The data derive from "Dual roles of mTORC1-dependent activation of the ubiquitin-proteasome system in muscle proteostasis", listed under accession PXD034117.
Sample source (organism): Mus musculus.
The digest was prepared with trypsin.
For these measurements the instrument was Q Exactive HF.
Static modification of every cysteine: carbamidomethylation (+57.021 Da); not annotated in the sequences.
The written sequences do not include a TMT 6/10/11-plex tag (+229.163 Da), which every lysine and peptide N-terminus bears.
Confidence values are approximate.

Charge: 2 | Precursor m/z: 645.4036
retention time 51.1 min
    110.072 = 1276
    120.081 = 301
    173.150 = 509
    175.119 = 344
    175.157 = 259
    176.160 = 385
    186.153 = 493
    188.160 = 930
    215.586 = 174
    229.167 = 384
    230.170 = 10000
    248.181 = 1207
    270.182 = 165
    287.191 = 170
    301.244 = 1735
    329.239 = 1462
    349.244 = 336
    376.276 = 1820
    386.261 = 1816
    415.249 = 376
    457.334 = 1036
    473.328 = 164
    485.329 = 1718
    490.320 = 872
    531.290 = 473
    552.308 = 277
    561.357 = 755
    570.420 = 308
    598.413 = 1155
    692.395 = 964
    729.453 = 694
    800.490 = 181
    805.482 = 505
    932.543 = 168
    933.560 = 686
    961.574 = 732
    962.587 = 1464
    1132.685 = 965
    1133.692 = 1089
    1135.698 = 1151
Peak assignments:
ion	m/z
y1	376.276
y2	490.320
y3	561.357
y4	692.395
y5	805.482
y7	961.574
b1	329.239
b2	386.261
b3	485.329
b4	598.413
b5	729.453
b6	800.490
a1	301.244
a3	457.334
a4	570.420
int(GVI)	270.182
cleaved tag	230.170
Ranked matches:
1. VGVIMANK [very likely, 90%]
Chemical formula: C52[13C]8H106N12[15N]2O14S
Precursor mass error: -1.3 ppm
Matched intensity: 66%
From protein: SH3 and cysteine-rich domain-containing protein 3 (Stac3, Q8BZ71)
Location: 178-185
Precursor neutral mass: 1288.793 Da
Residues the ladder does not order: none